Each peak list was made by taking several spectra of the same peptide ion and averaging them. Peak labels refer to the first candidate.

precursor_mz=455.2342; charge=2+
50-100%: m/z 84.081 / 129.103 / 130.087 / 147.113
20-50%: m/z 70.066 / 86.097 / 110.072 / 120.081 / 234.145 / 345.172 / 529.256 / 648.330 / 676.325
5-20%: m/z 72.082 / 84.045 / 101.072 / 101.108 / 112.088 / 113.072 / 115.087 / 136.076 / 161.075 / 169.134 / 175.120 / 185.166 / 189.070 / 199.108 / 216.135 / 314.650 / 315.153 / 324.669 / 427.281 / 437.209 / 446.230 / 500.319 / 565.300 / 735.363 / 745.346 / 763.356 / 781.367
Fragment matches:
mz,ion
147.11,y1
234.15,y2
565.30,y5
189.07,b2
345.17,b3
529.26,b5
676.33,b6
763.36,b7
129.10,y1-H2O
130.09,y1-NH3
216.14,y2-H2O
745.35,b7-H2O
161.08,a2
648.33,a6
735.36,a7
446.23,precursor-H2O^2
70.07,imm. P
84.08,imm. K-NH3
101.11,imm. K
112.09,imm. R-NH3
120.08,imm. F
Proposed peptides:
  GMRPSFSK (confidence 99%)
Mods: none | Share of listed intensity explained: 72% | Source protein: D-aminoacyl-tRNA deacylase (dtd, P0A6M4) | Organism: Escherichia coli | Order not fixed by the main ion series: G1-M2, P4-S5

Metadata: Sample from Escherichia coli. Fragmentation was carried out by HCD.